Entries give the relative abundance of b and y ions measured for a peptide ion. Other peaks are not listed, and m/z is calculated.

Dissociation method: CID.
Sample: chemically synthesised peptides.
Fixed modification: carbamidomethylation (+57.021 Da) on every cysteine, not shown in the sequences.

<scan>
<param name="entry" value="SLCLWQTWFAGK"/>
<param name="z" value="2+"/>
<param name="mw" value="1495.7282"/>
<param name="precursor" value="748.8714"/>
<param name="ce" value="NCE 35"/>
<mz_values>275.171 355.187 361.154 419.216 422.240 474.238 512.256 568.798 608.319 648.813 660.317 705.355 709.367 788.376 837.425 889.424 1023.505 1075.503 1136.589 1222.571 1293.609 1296.619 1350.630 1409.703</mz_values>
<intensity_values>11 1 16 1 30 13 1 1 24 100 16 2 35 10 50 10 70 12 30 11 15 13 3 1</intensity_values>
<annotation>"y_3" "y_6(2+)" "b_3" "y_7(2+)" "y_4" "b_4" "y_8(2+)" "y_9(2+)" "y_5" "y_10(2+)" "b_5" "y_11(2+)" "y_6" "b_6" "y_7" "b_7" "y_8" "b_8" "y_9" "b_9" "b_10" "y_10" "b_11" "y_11"</annotation>
</scan>

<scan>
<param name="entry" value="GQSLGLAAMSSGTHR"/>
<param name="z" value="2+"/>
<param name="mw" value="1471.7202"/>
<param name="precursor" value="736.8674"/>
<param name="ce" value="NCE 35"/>
<mz_values>273.119 312.178 386.203 413.226 443.225 459.217 470.247 515.759 544.269 556.309 557.279 600.811 627.346 644.311 644.327 649.812 698.383 708.357 775.352 829.424 846.389 916.456 917.426 1003.488 1030.510 1060.509 1087.531 1161.557 1200.615 1287.647 1298.616</mz_values>
<intensity_values>4 5 1 5 2 3 14 2 7 5 29 14 11 100 100 1 10 3 58 14 82 9 100 3 17 3 59 3 7 9 11</intensity_values>
<annotation>"b_3" "y_2" "b_4" "y_3" "b_5" "y_9(2+)" "y_4" "y_10(2+)" "y_11(2+)" "b_6" "y_5" "y_12(2+)" "b_7" "y_6" "y_13(2+)" "b_14(2+)" "b_8" "y_14(2+)" "y_7" "b_9" "y_8" "b_10" "y_9" "b_11" "y_10" "b_12" "y_11" "b_13" "y_12" "y_13" "b_14"</annotation>
</scan>

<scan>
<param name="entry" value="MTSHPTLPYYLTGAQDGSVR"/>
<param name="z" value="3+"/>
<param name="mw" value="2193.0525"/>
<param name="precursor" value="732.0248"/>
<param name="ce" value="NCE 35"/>
<mz_values>229.097 274.187 277.623 328.147 331.167 361.219 366.685 384.689 395.196 418.241 433.215 445.720 457.186 502.262 514.747 533.268 554.239 583.794 596.279 652.821 655.287 661.326 665.325 703.345 732.363 767.374 768.371 770.394 789.385 820.918 831.403 865.424 869.444 888.917 890.433 917.427 960.943 981.489 1003.517 1010.478 1028.487 1166.580 1191.550 1304.634 1405.682</mz_values>
<intensity_values>1 4 2 1 1 7 1 1 3 24 1 16 4 12 2 20 1 5 17 65 2 39 4 100 1 36 13 2 71 1 30 2 2 24 45 17 15 1 6 28 7 1 14 7 1</intensity_values>
<annotation>"b_4(2+)" "y_2" "b_5(2+)" "b_6(2+)" "y_6(2+)" "y_3" "y_7(2+)" "b_7(2+)" "y_8(2+)" "y_4" "b_8(2+)" "y_9(2+)" "b_4" "y_10(2+)" "b_9(2+)" "y_5" "b_5" "y_11(2+)" "b_10(2+)" "b_11(2+)" "b_6" "y_6" "y_12(2+)" "b_12(2+)" "y_7" "b_14(2+)" "b_7" "y_14(2+)" "y_8" "y_15(2+)" "b_15(2+)" "b_8" "y_16(2+)" "b_16(2+)" "y_9" "b_17(2+)" "b_18(2+)" "y_18(2+)" "y_10" "b_19(2+)" "b_9" "y_11" "b_10" "b_11" "b_12"</annotation>
</scan>

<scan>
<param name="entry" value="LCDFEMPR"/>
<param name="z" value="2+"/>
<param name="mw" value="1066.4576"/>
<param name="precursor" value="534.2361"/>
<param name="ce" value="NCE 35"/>
<mz_values>175.119 272.172 274.122 340.165 389.149 397.679 403.212 477.694 536.217 665.260 679.323 794.350 796.300 893.353 954.381</mz_values>
<intensity_values>1 16 23 1 14 1 23 24 1 7 21 100 11 1 8</intensity_values>
<annotation>"y_1" "y_2" "b_2" "y_5(2+)" "b_3" "y_6(2+)" "y_3" "y_7(2+)" "b_4" "b_5" "y_5" "y_6" "b_6" "b_7" "y_7"</annotation>
</scan>

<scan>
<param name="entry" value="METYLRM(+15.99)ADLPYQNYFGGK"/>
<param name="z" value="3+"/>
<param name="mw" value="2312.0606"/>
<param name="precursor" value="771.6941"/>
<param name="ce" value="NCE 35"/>
<mz_values>261.090 261.156 286.147 343.169 362.138 407.198 408.224 471.215 488.730 506.733 525.201 537.256 564.247 571.287 593.798 620.789 638.285 651.312 669.315 685.330 750.847 760.348 794.387 813.389 814.876 838.398 871.897 894.941 941.422 953.429 976.452 976.472 1012.459 1026.996 1055.474 1073.505 1083.985 1091.517 1127.486 1186.589 1240.570 1301.616 1372.653 1500.686 1519.689</mz_values>
<intensity_values>7 7 1 1 2 1 4 1 1 1 1 100 18 3 11 28 1 1 6 13 9 5 2 12 8 6 3 6 1 5 17 17 1 37 3 50 2 5 11 4 34 2 1 1 1</intensity_values>
<annotation>"b_2" "y_3" "y_5(2+)" "y_6(2+)" "b_3" "y_7(2+)" "y_4" "b_7(2+)" "y_8(2+)" "b_8(2+)" "b_4" "y_9(2+)" "b_9(2+)" "y_5" "y_10(2+)" "b_10(2+)" "b_5" "y_11(2+)" "b_11(2+)" "y_6" "b_12(2+)" "y_13(2+)" "b_6" "y_7" "b_13(2+)" "y_14(2+)" "b_14(2+)" "y_15(2+)" "b_7" "b_15(2+)" "y_8" "y_16(2+)" "b_8" "y_17(2+)" "b_17(2+)" "y_9" "b_18(2+)" "y_18(2+)" "b_9" "y_10" "b_10" "y_11" "y_12" "b_12" "y_13"</annotation>
</scan>

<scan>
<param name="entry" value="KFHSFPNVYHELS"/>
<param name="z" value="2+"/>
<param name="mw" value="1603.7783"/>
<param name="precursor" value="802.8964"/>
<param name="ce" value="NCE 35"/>
<mz_values>276.171 348.177 374.187 413.230 429.716 431.209 479.251 485.235 500.262 553.269 560.782 629.312 647.330 648.299 665.315 693.833 738.849 744.383 747.367 750.375 858.426 861.410 957.494 958.463 1105.531 1120.557 1192.563 1257.616 1329.622 1386.659 1476.691</mz_values>
<intensity_values>1 1 1 3 1 1 1 6 2 1 1 22 13 10 9 60 7 1 2 100 2 1 12 25 6 13 8 4 4 1 1</intensity_values>
<annotation>"b_2" "y_3" "y_6(2+)" "b_3" "b_7(2+)" "y_7(2+)" "b_8(2+)" "y_4" "b_4" "y_9(2+)" "b_9(2+)" "b_10(2+)" "b_5" "y_5" "y_11(2+)" "b_11(2+)" "y_12(2+)" "b_6" "y_6" "b_12(2+)" "b_7" "y_7" "b_8" "y_8" "y_9" "b_9" "y_10" "b_10" "y_11" "b_11" "y_12"</annotation>
</scan>